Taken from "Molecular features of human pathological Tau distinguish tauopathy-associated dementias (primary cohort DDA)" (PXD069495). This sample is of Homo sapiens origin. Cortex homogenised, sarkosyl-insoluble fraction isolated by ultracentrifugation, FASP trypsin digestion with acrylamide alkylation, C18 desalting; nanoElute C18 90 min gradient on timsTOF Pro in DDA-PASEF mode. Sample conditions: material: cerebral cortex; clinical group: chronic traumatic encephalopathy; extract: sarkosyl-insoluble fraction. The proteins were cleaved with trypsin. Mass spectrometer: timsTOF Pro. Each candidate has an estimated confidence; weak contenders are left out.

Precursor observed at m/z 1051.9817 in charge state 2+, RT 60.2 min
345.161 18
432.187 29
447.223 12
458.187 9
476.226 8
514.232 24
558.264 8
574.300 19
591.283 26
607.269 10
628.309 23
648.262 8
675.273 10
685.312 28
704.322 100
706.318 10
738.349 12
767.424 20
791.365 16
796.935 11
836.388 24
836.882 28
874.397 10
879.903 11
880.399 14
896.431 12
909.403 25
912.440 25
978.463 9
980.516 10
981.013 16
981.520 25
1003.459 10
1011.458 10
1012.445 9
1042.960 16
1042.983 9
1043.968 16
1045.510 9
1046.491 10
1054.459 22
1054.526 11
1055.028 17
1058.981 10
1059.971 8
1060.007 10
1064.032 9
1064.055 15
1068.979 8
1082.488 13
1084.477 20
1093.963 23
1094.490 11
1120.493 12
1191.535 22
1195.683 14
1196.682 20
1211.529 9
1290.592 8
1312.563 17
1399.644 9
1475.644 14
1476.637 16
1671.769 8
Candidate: SWASPVYTEADGTFSSNQR - 99%
Modifications: none
Calculated mass: 2101.9341 Da
Error: +7.0 ppm
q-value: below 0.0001
Source protein: LIM domain only protein 7 (LMO7, Q8WWI1)
Protein's organism: Homo sapiens
Precursor neutral mass: 2101.949 Da
Fragment matches:
345.161	b3
432.187	b4
447.223	int. SPVY
591.283	y5
628.309	b6
738.349	y6
791.365	b7
836.388	y15++
836.882	y15++ M+1
874.397	b8-H2O
879.903	y16++
880.399	y16++ M+1
896.431	y8
1003.459	b9-H2O
1011.458	y9
1042.960	prec-H2O++
1082.488	y10
1211.529	y11
1312.563	y12
1475.644	y13
1476.637	y13 M+1
1671.769	y15